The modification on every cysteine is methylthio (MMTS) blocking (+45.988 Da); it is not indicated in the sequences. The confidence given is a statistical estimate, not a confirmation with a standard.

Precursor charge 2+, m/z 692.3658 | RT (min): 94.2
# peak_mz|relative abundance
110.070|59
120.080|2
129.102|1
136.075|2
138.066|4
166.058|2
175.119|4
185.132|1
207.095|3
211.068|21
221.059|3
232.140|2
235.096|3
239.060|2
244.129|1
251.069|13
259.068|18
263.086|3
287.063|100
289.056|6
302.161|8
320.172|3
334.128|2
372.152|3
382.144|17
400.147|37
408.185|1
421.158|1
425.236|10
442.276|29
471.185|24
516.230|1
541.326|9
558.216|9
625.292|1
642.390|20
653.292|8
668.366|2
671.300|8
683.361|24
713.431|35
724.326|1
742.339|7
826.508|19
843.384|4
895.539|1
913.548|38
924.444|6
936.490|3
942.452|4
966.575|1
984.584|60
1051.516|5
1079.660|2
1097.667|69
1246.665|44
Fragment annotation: 110.070: immonium H | 175.119: y1 | 232.140: y2 | 259.068: a2 | 263.086: internal CI | 287.063: b2 | 334.128: internal CIA | 372.152: a3 | 400.147: b3 | 421.158: internal CIAS | 442.276: y4 | 471.185: b4 | 558.216: b5 | 642.390: y6 | 653.292: b6-H2O | 671.300: b6 | 683.361: parent-H2O++ | 713.431: y7 | 724.326: b7-H2O | 742.339: b7 | 826.508: y8 | 843.384: b8 | 895.539: y9-H2O | 913.548: y9 | 924.444: b9-H2O | 942.452: b9 | 966.575: y10-H2O | 984.584: y10 | 1079.660: y11-H2O | 1097.667: y11 | 1246.665: y12
Peptide call: HCIASLATVPLGR, confident
Modifications: only the fixed ones
Molecular formula: C59H102N18O16S2
Theoretical neutral mass: 1382.7163 Da
Precursor mass error: +0.6 ppm
Explained intensity: 84%
Backbone bonds with an ion: 11 of 12
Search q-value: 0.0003
Order not shown by the fragments: P10-L11

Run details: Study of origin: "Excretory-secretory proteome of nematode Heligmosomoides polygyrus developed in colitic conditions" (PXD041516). Species sampled: Heligmosomoides polygyrus bakeri. Experimental condition: material: excretory-secretory products; time: L4 stage (6 days post infection). The proteins had been digested by trypsin. The instrument was LTQ Orbitrap Elite.